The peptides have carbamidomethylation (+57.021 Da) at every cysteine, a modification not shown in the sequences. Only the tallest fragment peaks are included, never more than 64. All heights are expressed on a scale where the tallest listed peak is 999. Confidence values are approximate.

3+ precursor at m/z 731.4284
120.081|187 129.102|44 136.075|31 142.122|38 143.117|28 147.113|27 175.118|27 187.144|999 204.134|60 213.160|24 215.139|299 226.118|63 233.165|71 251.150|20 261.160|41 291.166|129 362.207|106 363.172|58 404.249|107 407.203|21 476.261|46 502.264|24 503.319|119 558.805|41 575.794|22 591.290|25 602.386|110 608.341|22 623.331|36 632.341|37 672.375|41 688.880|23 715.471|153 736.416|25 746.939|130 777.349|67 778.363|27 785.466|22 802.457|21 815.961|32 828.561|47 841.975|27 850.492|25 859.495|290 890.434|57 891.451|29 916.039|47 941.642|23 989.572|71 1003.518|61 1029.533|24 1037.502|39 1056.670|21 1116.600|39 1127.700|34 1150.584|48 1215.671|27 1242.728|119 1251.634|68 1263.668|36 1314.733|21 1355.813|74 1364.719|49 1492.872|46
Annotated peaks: 147.113 is y1, 204.134 is y2, 291.166 is y3, 404.249 is y4, 503.319 is y5, 602.386 is y6, 715.471 is y7, 828.561 is y8, 941.642 is y9, 1056.670 is y10, 1127.700 is y11, 1242.728 is y12, 1355.813 is y13, 1492.872 is y14, 746.939 is y14++, 859.495 is y16++, 916.039 is y17++, 989.572 is y18++, 215.139 is b2, 362.207 is b3, 1251.634 is b11, 1364.719 is b12, 129.102 is y1-H2O, 802.457 is y15-NH3++, 850.492 is y16-H2O++, 187.144 is a2, 213.160 is LV internal, 226.118 is PQ internal, 233.165 is IF-CO internal, 251.150 is HI internal, 261.160 is IF internal, 476.261 is LPQH internal, 591.290 is PQHID internal, 120.081 is imm. F
Likeliest peptide: TIFLPQHIDADLILVVLSGK (high)
Theoretical neutral mass: 2191.2616 Da
Precursor mass error: +0.8 ppm
Explained intensity: 78%
Backbone bonds with an ion: 17 of 19
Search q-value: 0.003
Stretches of unproven order: T1-I2, P5-Q6

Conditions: Proteins were subjected to digestion with trypsin. For these measurements the instrument was Q Exactive HF and fragmentation was done by HCD.